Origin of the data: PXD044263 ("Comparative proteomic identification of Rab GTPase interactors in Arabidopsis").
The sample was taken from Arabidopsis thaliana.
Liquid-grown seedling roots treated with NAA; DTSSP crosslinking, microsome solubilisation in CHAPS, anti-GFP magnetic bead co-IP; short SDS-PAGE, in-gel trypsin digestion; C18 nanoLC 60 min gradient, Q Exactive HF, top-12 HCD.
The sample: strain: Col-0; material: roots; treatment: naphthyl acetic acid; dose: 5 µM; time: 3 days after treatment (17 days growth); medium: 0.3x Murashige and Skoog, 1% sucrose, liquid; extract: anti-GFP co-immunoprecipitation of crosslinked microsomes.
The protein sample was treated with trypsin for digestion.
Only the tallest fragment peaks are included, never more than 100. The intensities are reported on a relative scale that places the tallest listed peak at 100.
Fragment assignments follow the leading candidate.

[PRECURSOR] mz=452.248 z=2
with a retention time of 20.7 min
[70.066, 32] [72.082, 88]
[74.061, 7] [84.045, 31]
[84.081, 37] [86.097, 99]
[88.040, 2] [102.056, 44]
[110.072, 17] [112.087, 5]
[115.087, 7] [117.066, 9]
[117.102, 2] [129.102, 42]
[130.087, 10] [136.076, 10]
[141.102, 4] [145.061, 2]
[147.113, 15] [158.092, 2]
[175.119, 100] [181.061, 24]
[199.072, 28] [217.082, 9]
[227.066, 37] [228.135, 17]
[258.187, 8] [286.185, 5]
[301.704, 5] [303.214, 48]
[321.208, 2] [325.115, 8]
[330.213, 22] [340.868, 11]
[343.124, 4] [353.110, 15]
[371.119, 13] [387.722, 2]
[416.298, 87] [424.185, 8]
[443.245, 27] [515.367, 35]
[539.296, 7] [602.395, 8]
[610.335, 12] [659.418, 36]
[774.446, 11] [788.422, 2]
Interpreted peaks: [(175.12, "y1+ +R"), (303.21, "y2+ +K"), (416.30, "y3+ +L"), (515.37, "y4+ +V"), (258.19, "y4++"), (602.40, "y5+ +S"), (301.70, "y5++"), (659.42, "y6+ +G"), (330.21, "y6++"), (774.45, "y7+ +D"), (387.72, "y7++"), (158.09, "y1-NH3+"), (286.19, "y2-NH3+"), (321.21, "y6-H2O++"), (227.07, "b2-H2O+"), (371.12, "b4-H2O+"), (102.06, "a1+"), (217.08, "a2+"), (443.25, "p-H2O++"), (117.07, "internal GS-CO"), (145.06, "internal GS"), (72.08, "V immonium"), (84.05, "E-H2O immonium"), (84.08, "K-NH3 immonium"), (86.10, "L/I immonium"), (88.04, "D immonium"), (112.09, "R-NH3 immonium")]
Likeliest peptide: EDGSVLKR
Assignment confidence: 99%
Chemical formula: C37H66N12O14 | Calculated mass: 902.4821 Da | Matched intensity: 73% | From protein: Ras-related protein RABA1a (RABA1A, P28185) | Residues: 203-210 | Species: Arabidopsis thaliana | Order not fixed by the main ion series: none